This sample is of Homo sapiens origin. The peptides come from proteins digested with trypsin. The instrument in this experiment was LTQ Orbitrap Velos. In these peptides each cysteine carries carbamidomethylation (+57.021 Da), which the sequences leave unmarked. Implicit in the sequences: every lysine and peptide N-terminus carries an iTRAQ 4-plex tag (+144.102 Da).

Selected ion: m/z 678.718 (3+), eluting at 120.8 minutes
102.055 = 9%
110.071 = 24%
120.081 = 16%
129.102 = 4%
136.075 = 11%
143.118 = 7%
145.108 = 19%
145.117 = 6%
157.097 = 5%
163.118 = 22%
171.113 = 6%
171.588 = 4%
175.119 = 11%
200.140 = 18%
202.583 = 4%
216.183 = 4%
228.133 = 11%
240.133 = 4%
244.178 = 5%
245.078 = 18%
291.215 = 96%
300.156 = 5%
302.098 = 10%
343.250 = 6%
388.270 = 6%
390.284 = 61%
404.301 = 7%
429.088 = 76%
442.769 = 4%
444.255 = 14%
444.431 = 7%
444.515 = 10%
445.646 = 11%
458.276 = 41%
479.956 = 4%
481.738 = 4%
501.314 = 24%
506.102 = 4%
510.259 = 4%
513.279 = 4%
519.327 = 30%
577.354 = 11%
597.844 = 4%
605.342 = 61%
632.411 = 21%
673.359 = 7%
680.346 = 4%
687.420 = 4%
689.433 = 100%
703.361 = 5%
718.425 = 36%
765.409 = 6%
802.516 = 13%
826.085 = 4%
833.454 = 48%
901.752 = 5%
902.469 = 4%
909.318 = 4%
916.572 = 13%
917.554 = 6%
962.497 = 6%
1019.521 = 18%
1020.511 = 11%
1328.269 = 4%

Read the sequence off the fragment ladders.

For precursor m/z 678.718 and charge 3+: neutral mass 2033.132 Da.

Stepping through the y ions from the C-terminus, beginning from water plus a proton (19.018):
y1 291.215: +272.197 = K(+144.10)
y2 390.284: +99.069 = V
y3 519.327: +129.043 = E
y4 632.411: +113.084 = L/I
y5 689.433: +57.022 = G
y6 802.516: +113.083 = L/I
Step from the last y ion to MH+: 1231.62 = a gap (residues unknown)

b ladder from the N-terminus, baseline proton = 1.007:
b1 244.178: +243.171 = V with the terminal +144.10
b2 343.250: +99.072 = V
b3 458.276: +115.026 = D
b4 605.342: +147.066 = F
b5 718.425: +113.083 = L/I
b6 833.454: +115.029 = D
b7 962.497: +129.043 = E
b8 1019.521: +57.024 = G

Between the cleavages of b 1019.521 and y 802.516, by the precursor mass: 213.11 = a gap that could be G + R, or N + V

Putting the steps together: VVDFLDEG[gap 213.11]LGLEVK. This is not a full sequence. Mass does not tell L from I, so L stands for either.

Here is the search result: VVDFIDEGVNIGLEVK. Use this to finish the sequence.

VN accounts for the 213.11 gap (calc. 213.111).
Total: 2033.129 Da calculated, 2033.132 Da from the precursor.

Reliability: near certain
Fragment assignments:
- 102.055: Imm-E
- 120.081: Imm-F
- 129.102: int(GV-CO)
- 143.118: int(IG-CO)
- 157.097: int(GV)
- 171.113: int(IG)
- 200.140: int(NI-CO)
- 216.183: a1
- 228.133: int(NI)
- 244.178: b1
- 245.078: int(DE)
- 291.215: y1
- 300.156: int(GLE)
- 302.098: int(DEG)
- 343.250: b2
- 390.284: y2
- 458.276: b3
- 501.314: y3-H2O
- 519.327: y3
- 605.342: b4
- 632.411: y4
- 689.433: y5
- 718.425: b5
- 802.516: y6
- 833.454: b6
- 962.497: b7
- 1019.521: b8